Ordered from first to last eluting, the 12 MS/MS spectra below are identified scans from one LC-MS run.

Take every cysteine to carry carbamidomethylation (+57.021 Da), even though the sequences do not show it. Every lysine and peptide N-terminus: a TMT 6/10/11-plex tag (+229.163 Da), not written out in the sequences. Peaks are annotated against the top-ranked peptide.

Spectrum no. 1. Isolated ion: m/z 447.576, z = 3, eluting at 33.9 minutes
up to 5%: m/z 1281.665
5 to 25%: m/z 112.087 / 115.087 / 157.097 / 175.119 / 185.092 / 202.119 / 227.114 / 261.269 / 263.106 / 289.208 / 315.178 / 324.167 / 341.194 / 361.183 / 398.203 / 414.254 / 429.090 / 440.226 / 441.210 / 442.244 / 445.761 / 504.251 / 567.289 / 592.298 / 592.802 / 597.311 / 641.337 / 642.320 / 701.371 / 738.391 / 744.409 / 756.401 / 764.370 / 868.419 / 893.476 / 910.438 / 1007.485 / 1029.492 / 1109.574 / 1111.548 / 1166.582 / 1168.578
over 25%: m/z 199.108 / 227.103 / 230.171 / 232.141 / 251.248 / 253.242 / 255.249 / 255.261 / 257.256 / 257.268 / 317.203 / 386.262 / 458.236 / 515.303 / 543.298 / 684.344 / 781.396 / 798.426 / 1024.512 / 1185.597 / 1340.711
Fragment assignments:
175.119  y1
232.141  y2
361.183  y3
458.236  y4
701.371  y6
798.426  y7
1024.512  y9
317.203  b1
414.254  b2
543.298  b3
442.244  b6++
1109.574  b8
440.226  y4-H2O
441.210  y4-NH3
597.311  y5-NH3
684.344  y6-NH3
781.396  y7-NH3
910.438  y8-NH3
1007.485  y9-NH3
504.251  y9-NH3++
289.208  a1
386.262  a2
515.303  a3
1340.711  parent
157.097  int. PS-CO
185.092  int. PS
199.108  int. PE-CO
227.103  int. PE
341.194  int. PSR
567.289  int. PEPSR
112.087  imm. R-NH3
230.171  tag ion
Ranked matches:
1. SPEPSRPEGR: very high

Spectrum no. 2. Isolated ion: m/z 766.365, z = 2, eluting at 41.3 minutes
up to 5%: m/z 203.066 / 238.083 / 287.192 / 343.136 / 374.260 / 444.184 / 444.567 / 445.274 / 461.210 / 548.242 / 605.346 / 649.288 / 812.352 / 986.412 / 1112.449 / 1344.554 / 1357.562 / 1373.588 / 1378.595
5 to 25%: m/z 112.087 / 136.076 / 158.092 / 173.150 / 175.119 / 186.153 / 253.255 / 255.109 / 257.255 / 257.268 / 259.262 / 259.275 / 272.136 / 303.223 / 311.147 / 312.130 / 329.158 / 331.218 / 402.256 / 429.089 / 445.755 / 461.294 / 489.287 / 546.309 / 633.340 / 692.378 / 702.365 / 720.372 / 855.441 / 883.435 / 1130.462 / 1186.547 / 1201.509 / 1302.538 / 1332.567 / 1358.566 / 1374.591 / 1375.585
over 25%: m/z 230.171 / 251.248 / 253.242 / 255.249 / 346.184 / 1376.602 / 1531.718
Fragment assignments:
175.119  y1
346.184  y3
461.210  y4
548.242  y5
649.288  y6
812.352  y7
986.412  y9
1130.462  y11
1201.509  y12
331.218  b1
402.256  b2
489.287  b3
546.309  b4
633.340  b5
720.372  b6
883.435  b7
1186.547  b10
158.092  y1-NH3
272.136  y2-NH3
329.158  y3-NH3
444.184  y4-NH3
702.365  b6-H2O
303.223  a1
374.260  a2
461.294  a3
605.346  a5
692.378  a6
855.441  a7
1531.718  parent
112.087  imm. R-NH3
136.076  imm. Y
230.171  tag ion
Ranked matches:
1. TASGSSYTSDGNR: very high

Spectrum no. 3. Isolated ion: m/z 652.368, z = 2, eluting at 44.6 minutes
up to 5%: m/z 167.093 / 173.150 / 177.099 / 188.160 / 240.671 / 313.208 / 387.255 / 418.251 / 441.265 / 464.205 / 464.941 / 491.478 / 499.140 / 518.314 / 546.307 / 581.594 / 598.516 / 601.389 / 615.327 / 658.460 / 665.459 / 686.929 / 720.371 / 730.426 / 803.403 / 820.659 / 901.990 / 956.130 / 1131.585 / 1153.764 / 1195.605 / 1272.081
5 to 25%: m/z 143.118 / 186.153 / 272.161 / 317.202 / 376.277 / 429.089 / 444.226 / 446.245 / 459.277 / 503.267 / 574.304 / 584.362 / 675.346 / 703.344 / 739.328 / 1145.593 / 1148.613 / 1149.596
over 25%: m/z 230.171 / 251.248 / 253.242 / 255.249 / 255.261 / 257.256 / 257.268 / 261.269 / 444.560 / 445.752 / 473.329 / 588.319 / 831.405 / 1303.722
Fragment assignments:
376.277  y1
473.329  y2
601.389  y3
730.426  y4
317.202  b1
446.245  b2
503.267  b3
574.304  b4
703.344  b5
831.405  b6
584.362  y3-NH3
418.251  a2
546.307  a4
1303.722  parent
230.171  tag ion
Ranked matches:
1. SEGAEQPK: very high

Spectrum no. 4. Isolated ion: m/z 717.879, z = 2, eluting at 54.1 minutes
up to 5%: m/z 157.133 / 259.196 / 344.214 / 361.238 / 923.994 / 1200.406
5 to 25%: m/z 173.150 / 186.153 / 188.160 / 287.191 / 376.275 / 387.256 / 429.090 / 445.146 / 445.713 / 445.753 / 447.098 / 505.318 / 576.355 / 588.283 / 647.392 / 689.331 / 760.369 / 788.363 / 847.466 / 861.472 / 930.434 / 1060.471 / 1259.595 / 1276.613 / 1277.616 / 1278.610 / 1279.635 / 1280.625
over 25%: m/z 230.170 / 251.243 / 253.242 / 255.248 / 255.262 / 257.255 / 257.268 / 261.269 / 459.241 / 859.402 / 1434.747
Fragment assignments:
376.275  y1
505.318  y2
576.355  y3
647.392  y4
847.466  y6
287.191  b1
344.214  b2
459.241  b3
588.283  b4
788.363  b6
859.402  b7
930.434  b8
259.196  a1
760.369  a6
1434.747  parent
230.170  tag ion
Ranked matches:
1. GGDEEAAAEK: very high

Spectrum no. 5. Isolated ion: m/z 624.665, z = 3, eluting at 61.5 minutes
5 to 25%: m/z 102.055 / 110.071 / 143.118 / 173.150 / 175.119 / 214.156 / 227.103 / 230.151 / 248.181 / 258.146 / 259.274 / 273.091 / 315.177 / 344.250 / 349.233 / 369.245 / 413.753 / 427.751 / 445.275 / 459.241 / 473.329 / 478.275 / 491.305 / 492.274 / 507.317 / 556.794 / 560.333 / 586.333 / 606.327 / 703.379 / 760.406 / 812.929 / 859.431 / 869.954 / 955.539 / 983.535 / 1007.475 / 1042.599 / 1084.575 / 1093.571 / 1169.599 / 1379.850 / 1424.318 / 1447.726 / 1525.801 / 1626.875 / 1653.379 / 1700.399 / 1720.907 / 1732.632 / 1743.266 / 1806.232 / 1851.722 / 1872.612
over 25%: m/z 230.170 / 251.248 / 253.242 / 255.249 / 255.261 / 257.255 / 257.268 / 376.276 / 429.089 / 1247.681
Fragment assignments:
376.276  y1
491.305  y2
606.327  y3
703.379  y4
760.406  y5
427.751  b5++
983.535  b6
492.274  b6++
556.794  b7++
1169.599  b8
955.539  a6
102.055  imm. E
230.170  tag ion
Ranked matches:
1. RPIEEEEGPDDK: high

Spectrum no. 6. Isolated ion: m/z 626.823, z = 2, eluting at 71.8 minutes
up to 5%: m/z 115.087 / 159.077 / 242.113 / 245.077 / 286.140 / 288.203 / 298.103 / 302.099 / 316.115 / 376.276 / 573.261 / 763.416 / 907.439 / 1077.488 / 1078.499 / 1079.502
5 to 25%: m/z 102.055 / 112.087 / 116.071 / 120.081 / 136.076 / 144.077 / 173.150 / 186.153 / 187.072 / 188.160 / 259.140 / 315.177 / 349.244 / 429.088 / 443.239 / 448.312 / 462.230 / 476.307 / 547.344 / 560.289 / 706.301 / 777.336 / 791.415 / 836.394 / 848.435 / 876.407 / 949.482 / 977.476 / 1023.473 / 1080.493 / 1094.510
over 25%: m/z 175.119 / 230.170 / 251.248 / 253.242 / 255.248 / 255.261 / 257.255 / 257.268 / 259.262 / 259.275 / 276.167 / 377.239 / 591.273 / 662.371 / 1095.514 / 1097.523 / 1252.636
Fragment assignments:
175.119  y1
276.167  y2
462.230  y4
591.273  y5
706.301  y6
777.336  y7
876.407  y8
377.239  b1
476.307  b2
547.344  b3
662.371  b4
791.415  b5
848.435  b6
977.476  b7
259.140  y2-NH3
573.261  y5-H2O
349.244  a1
448.312  a2
763.416  a5
949.482  a7
1252.636  parent
286.140  int. VAD
298.103  int. ADE-H2O
302.099  int. DEG
316.115  int. ADE
102.055  imm. E
112.087  imm. R-NH3
120.081  imm. F
230.170  tag ion
Ranked matches:
1. FVADEGETR: very high

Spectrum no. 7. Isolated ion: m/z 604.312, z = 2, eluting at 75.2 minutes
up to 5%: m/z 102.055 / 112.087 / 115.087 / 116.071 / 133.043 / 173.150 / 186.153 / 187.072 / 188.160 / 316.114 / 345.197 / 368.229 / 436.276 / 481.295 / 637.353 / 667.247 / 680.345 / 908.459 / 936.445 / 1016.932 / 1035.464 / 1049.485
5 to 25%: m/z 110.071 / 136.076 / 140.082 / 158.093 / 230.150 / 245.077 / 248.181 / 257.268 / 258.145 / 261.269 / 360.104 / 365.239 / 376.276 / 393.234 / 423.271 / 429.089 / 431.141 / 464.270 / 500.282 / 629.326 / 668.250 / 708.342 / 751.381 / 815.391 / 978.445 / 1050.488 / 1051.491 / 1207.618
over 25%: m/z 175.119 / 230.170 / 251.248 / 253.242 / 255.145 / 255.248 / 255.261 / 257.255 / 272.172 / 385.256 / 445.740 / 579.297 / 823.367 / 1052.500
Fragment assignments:
175.119  y1
272.172  y2
385.256  y3
500.282  y4
629.326  y5
815.391  y7
393.234  b1
464.270  b2
579.297  b3
708.342  b4
823.367  b5
936.445  b6
158.093  y1-NH3
255.145  y2-NH3
368.229  y3-NH3
365.239  a1
436.276  a2
680.345  a4
908.459  a6
1207.618  parent
316.114  int. ADE
360.104  int. DED
431.141  int. ADED
102.055  imm. E
112.087  imm. R-NH3
136.076  imm. Y
230.170  tag ion
Ranked matches:
1. YADEDIPR: very high

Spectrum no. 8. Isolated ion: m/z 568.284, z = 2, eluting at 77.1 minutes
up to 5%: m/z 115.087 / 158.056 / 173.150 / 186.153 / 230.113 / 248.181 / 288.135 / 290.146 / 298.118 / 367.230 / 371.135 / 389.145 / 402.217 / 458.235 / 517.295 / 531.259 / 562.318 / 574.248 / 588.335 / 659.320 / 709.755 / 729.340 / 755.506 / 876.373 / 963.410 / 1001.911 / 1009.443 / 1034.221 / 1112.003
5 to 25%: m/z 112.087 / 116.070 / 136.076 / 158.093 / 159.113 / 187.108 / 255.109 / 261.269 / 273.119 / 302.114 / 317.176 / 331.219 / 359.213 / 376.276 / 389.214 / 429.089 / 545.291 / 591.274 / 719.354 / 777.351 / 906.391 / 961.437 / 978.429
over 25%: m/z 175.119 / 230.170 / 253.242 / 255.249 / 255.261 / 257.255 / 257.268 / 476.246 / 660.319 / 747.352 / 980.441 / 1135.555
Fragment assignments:
175.119  y1
290.146  y2
389.214  y3
476.246  y4
591.274  y5
777.351  y6
359.213  b1
545.291  b2
660.319  b3
747.352  b4
158.093  y1-NH3
273.119  y2-NH3
458.235  y4-H2O
230.113  y4-NH3++
574.248  y5-NH3
729.340  b4-H2O
331.219  a1
517.295  a2
719.354  a4
1135.555  parent
371.135  int. WDS-H2O
389.145  int. WDS
112.087  imm. R-NH3
230.170  tag ion
Ranked matches:
1. EWDSVDR: very high

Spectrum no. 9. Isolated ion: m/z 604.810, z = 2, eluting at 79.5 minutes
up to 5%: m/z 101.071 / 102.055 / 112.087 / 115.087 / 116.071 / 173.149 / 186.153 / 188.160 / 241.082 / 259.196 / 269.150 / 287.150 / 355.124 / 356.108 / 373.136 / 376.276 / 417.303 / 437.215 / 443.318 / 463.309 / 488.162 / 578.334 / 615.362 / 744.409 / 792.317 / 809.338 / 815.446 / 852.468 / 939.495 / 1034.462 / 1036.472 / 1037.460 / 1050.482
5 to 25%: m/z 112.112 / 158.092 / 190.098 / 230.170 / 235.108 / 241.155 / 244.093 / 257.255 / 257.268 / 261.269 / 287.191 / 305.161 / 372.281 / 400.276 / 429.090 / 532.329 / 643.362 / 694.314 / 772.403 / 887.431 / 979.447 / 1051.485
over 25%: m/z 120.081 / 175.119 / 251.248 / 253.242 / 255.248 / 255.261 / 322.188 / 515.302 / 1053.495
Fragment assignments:
175.119  y1
322.188  y2
437.215  y3
694.314  y5
809.338  y6
287.191  b1
400.276  b2
515.302  b3
643.362  b4
772.403  b5
887.431  b6
158.092  y1-NH3
305.161  y2-NH3
792.317  y6-NH3
259.196  a1
372.281  a2
615.362  a4
744.409  a5
244.093  int. DQ
355.124  int. DQE-H2O
373.136  int. DQE
488.162  int. DQED
101.071  imm. Q
102.055  imm. E
112.087  imm. R-NH3
120.081  imm. F
230.170  tag ion
Ranked matches:
1. GIDQEDFR: very high

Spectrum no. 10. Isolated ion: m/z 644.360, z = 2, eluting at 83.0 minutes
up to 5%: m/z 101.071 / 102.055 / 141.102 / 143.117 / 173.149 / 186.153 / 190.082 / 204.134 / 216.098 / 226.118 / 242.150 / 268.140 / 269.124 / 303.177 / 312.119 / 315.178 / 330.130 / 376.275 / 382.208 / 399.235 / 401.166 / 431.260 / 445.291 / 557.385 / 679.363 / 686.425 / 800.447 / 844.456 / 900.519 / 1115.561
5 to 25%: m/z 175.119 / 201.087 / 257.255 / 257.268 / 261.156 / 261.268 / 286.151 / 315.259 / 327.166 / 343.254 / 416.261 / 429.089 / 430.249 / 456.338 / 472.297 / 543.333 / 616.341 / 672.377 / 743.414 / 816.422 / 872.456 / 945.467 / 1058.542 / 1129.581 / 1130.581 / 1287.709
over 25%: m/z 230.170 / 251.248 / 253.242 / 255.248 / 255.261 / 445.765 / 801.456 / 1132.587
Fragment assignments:
175.119  y1
303.177  y2
416.261  y3
616.341  y5
816.422  y7
945.467  y8
343.254  b1
472.297  b2
543.333  b3
672.377  b4
743.414  b5
872.456  b6
286.151  y2-NH3
399.235  y3-NH3
315.259  a1
844.456  a6
1287.709  parent
312.119  int. EAE-H2O
330.130  int. EAE
401.166  int. EAEA
101.071  imm. Q
102.055  imm. E
230.170  tag ion
Ranked matches:
1. IEAEAELQR: very high

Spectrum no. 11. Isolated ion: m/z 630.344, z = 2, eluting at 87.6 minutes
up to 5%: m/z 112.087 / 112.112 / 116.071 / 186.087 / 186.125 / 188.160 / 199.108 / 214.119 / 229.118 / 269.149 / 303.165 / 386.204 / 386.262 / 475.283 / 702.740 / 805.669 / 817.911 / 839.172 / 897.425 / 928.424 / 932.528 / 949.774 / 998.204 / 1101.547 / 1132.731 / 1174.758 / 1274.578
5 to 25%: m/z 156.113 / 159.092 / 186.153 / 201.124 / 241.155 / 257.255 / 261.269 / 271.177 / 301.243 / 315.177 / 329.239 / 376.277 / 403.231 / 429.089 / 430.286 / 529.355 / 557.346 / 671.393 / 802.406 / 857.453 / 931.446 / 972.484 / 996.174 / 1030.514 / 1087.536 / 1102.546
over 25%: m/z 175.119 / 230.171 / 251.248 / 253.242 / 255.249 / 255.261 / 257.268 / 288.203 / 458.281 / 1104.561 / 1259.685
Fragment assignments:
175.119  y1
288.203  y2
403.231  y3
802.406  y7
931.446  y8
329.239  b1
458.281  b2
557.346  b3
671.393  b4
857.453  b6
972.484  b7
271.177  y2-NH3
386.204  y3-NH3
301.243  a1
430.286  a2
529.355  a3
1259.685  parent
112.087  imm. R-NH3
230.171  tag ion
Ranked matches:
1. VEVNADDLR: very high

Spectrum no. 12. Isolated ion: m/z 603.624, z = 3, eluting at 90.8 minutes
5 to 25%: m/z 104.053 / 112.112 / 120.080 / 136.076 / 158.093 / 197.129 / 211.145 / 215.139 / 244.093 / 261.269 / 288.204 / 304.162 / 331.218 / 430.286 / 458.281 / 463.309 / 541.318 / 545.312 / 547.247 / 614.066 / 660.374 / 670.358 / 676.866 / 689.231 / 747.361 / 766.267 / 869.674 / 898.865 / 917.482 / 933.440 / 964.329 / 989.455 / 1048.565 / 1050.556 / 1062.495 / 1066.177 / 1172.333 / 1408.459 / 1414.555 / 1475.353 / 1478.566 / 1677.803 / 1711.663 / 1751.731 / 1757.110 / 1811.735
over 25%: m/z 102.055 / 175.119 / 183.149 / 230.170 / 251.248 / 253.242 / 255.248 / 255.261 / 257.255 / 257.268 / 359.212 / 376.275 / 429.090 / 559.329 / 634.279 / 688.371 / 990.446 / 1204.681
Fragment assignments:
175.119  y1
304.162  y2
547.247  y4
634.279  y5
747.361  y6
990.446  y9
359.212  b1
458.281  b2
559.329  b3
688.371  b4
1062.495  b8
158.093  y1-NH3
541.318  b3-H2O
670.358  b4-H2O
331.218  a1
430.286  a2
660.374  a4
244.093  int. GGE
102.055  imm. E
104.053  imm. M
230.170  tag ion
Ranked matches:
1. EVTEMGGELSNEER: very high

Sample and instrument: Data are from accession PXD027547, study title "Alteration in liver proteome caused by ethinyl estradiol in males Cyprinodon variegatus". The sample was prepared from Cyprinodon variegatus. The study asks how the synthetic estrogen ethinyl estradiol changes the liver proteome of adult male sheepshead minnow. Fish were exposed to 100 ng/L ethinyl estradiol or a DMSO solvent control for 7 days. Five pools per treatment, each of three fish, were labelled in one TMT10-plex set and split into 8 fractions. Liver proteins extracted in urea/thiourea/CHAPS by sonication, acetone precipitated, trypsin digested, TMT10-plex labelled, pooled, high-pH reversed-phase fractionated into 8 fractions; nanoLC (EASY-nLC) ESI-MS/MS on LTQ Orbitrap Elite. Cleaved with trypsin. Spectra were acquired on LTQ Orbitrap Elite.